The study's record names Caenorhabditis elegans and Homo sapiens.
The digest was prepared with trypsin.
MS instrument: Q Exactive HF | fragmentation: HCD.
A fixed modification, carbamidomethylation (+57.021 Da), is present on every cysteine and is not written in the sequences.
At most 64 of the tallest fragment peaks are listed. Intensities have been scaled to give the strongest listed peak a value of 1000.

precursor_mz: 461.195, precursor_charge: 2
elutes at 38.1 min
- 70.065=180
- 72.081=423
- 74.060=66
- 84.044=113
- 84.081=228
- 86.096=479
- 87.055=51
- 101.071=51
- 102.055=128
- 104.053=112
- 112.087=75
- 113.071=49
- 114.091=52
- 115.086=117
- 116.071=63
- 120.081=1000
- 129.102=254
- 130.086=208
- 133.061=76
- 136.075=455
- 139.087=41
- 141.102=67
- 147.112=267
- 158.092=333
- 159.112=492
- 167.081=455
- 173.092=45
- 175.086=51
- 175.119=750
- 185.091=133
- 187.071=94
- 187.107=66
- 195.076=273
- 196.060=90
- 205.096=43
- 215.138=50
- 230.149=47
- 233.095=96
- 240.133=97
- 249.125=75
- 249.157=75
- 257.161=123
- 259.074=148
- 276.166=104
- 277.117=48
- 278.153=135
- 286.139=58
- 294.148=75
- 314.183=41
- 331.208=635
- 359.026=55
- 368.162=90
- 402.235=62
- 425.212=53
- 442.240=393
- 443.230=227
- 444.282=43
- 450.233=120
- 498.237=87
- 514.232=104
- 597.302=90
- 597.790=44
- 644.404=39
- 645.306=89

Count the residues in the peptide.
7 amino acid residues.

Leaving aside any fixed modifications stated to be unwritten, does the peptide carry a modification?
Yes. Modification(s): oxidation on M2.

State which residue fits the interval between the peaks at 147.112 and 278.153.
Here the gap is 131.041, a match for methionine (M) with its residue mass of 131.040.

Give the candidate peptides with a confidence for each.
EM[+15.9949]FGYMK, strong

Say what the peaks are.
* 84.044 = immonium E-H2O
* 84.081 = immonium K-NH3
* 102.055 = a1
* 104.053 = immonium M
* 120.081 = immonium F
* 129.102 = y1-H2O
* 130.086 = y1-NH3
* 136.075 = immonium Y
* 147.112 = y1
* 259.074 = b2-H2O
* 278.153 = y2
* 368.162 = int. FGY
* 498.237 = y4
* 645.306 = y5

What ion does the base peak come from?
The identity of the m/z 120.081 peak is immonium F: the immonium ion of phenylalanine.

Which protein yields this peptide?
NADH dehydrogenase [ubiquinone] 1 subunit C2 (NDUFC2, O95298, Homo sapiens), residues 88 to 94; number of other genes with the same peptide: 1.